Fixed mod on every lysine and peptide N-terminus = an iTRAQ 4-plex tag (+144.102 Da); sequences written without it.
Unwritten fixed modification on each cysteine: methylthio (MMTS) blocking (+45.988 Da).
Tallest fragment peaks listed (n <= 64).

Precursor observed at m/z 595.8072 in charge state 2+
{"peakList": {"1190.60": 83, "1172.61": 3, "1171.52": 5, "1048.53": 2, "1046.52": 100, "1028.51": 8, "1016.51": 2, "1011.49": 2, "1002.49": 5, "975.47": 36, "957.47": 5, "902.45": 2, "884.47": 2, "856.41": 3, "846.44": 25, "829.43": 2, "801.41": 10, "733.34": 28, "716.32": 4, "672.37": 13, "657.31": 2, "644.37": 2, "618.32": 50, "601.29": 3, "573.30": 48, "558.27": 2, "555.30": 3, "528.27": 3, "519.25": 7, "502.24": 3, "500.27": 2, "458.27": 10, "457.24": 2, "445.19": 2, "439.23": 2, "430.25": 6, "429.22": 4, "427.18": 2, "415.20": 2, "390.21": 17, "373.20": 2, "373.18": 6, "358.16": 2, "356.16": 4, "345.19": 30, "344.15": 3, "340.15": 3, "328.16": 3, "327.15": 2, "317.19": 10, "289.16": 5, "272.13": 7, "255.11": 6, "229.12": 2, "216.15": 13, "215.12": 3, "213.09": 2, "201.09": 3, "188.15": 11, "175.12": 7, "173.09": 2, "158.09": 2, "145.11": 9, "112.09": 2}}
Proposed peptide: AEIDVETNR (99%)
PTMs: only the fixed ones
Molecular formula: C46[13C]3H83N14[15N]O19
Error: -5.2 ppm
Share of listed intensity explained: 56%
Bond coverage: 8 of 8
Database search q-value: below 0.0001
Taxon: Acidithiobacillus ferrooxidans
Observed mass: 1189.600 Da
Peak assignments:
175.12 → y1
289.16 → y2
390.21 → y3
519.25 → y4
618.32 → y5
733.34 → y6
846.44 → y7
975.47 → y8
216.15 → b1
345.19 → b2
458.27 → b3
573.30 → b4
672.37 → b5
801.41 → b6
902.45 → b7
1016.51 → b8
158.09 → y1-NH3
272.13 → y2-NH3
373.18 → y3-NH3
601.29 → y5-NH3
716.32 → y6-NH3
957.47 → y8-H2O
555.30 → b4-H2O
188.15 → a1
317.19 → a2
644.37 → a5
344.15 → internal DVE
112.09 → imm(R-NH3)

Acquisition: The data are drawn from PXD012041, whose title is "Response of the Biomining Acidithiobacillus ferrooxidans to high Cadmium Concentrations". Biological source: Acidithiobacillus ferrooxidans ATCC 53993. Sample details: strain: ATCC 53993; material: cells; itraq mix: control (114), adapted to 100 mM CdSO4 (115), 60 min shock in 75 mM CdSO4 (116). Protein cleavage by trypsin. Tandem mass spectra were obtained on TripleTOF 5600.